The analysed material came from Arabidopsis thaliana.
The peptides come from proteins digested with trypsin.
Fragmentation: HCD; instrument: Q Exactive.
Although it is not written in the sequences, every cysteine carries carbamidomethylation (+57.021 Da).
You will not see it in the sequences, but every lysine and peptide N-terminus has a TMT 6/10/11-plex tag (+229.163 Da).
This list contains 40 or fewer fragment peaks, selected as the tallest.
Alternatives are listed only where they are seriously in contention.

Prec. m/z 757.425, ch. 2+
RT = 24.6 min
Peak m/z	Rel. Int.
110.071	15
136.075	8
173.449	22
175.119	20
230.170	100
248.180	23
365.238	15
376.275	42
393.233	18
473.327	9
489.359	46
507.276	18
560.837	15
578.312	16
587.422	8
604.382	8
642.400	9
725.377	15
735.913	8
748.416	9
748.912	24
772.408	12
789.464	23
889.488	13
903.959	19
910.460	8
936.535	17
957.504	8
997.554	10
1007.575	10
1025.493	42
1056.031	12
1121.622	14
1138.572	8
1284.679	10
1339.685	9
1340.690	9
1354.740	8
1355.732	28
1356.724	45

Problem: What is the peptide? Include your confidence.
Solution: YNAFGQDIK (prob. 99%)

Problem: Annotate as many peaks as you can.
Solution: intact tag = 230.170; y2 = 489.359; b7 = 1025.493; y1 = 376.275; parent-17^2+ = 748.912; y5 = 789.464; b2 = 507.276; b1 = 393.233; y6 = 936.535; b3 = 578.312; a1 = 365.238; b4 = 725.377; y8 = 1121.622; y7 = 1007.575; parent-18^2+ = 748.416; immonium Y = 136.075; b6 = 910.460; b8 = 1138.572; y3 = 604.382

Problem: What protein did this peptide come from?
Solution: Polyketide cyclase/dehydrase and lipid transport superfamily protein (At1g02475, Q94K52), residues 128 to 136; it is shared, with other genes numbering 3.

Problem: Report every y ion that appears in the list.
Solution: y1, y2, y3, y5, y6, y7 and y8.